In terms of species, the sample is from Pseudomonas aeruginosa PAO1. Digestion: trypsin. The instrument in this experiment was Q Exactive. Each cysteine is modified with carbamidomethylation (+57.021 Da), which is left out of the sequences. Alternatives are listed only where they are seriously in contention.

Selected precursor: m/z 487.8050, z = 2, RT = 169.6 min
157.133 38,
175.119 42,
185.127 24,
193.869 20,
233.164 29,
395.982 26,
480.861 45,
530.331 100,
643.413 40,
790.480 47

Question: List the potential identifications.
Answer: ALFLLLER
Match probability: 0.99
Lower-ranked matches: none

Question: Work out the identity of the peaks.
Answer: 175.119 is y1, 530.331 is y4, 643.413 is y5, 790.480 is y6, 185.127 is b2, 157.133 is a2

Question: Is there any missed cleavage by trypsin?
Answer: No missed cleavages.

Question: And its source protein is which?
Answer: CobW C-terminal domain-containing protein (PA4604, Q9HVI5), residues 84 to 91.

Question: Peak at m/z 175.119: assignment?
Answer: The peak at m/z 175.119 is y1: the last residue (R), charge 1+.

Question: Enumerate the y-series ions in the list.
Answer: y1, y4, y5 and y6.